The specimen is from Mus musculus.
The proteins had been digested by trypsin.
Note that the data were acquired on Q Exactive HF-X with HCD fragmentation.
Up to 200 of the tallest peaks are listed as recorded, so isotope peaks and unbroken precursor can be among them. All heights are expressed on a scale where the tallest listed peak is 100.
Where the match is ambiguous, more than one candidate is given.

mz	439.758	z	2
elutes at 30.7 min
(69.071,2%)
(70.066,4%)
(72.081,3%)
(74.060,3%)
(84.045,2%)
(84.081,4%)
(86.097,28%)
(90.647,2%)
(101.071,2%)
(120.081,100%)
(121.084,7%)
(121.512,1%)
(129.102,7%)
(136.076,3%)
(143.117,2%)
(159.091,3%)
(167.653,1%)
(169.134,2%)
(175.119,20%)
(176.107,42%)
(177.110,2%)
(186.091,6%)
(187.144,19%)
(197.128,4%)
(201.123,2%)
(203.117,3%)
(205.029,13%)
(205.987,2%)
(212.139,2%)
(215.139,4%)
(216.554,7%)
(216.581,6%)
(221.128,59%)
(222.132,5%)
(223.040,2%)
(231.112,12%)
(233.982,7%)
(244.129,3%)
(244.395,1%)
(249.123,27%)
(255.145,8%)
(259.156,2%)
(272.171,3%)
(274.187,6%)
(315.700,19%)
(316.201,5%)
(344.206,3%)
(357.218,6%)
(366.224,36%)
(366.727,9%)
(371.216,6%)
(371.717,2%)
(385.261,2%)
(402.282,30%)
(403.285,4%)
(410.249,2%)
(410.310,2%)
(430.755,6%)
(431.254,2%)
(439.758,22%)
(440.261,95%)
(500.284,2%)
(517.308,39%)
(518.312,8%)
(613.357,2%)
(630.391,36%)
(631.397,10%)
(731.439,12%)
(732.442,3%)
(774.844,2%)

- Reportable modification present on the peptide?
  None.

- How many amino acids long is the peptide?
  It contains 7 residues.

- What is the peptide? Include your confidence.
  FTIDKVR
P(correct): 0.99

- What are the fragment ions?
  72.081 is immonium V | 74.060 is immonium T | 84.081 is immonium K-NH3 | 86.097 is immonium L/I | 120.081 is immonium F | 121.084 is immonium F isotope | 175.119 is y1 | 187.144 is int. TI-CO | 197.128 is int. TI-H2O | 215.139 is int. TI | 221.128 is a2 | 222.132 is a2 isotope | 231.112 is b2-H2O | 244.129 is int. DK | 249.123 is b2 | 259.156 is y4 2+ | 274.187 is y2 | 315.700 is y5 2+ | 316.201 is y5 2+ isotope | 357.218 is y6-H2O 2+ | 366.224 is y6 2+ | 366.727 is y6 2+ isotope | 402.282 is y3 | 403.285 is y3 isotope | 430.755 is parent-H2O 2+ | 431.254 is parent-H2O 2+ isotope | 439.758 is parent 2+ | 500.284 is y4-NH3 | 517.308 is y4 | 518.312 is y4 isotope | 630.391 is y5 | 631.397 is y5 isotope | 731.439 is y6 | 732.442 is y6 isotope

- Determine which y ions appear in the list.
  y1, y2, y3, y4, y5 and y6.

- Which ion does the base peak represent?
  m/z 120.081 represents immonium F, namely the immonium ion of phenylalanine.

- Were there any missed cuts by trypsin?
  1 skipped, after K5.